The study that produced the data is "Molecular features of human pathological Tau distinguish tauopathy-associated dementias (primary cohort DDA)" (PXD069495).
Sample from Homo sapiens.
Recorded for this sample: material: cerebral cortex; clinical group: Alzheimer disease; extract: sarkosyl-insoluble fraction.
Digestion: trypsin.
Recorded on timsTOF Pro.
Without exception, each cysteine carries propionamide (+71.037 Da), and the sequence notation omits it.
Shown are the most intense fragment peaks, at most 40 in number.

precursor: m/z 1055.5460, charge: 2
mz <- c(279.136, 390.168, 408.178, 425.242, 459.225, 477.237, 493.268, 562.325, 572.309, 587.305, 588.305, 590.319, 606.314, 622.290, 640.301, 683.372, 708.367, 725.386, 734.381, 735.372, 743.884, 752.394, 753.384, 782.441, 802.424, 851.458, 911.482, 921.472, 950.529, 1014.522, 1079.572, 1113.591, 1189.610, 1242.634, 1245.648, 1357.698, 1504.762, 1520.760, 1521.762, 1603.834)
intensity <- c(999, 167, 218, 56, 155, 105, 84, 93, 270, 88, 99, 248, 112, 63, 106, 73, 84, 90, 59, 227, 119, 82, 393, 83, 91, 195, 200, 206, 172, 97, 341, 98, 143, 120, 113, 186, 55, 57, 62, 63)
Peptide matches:
  [Acetyl]-KSCAVSLTTAAVAFGDEAKK - uncertain, 50%
  K[Acetyl]SCAVSLTTAAVAFGDEAKK - outside chance, 5%
  other - uncertain, 45%
Ions assigned (best match): y5 590.32 | b7 802.42 | b12 1245.65 | b15 1520.76 | y5-H2O 572.31 | y12-H2O 1189.61 | b15 iso1 1521.76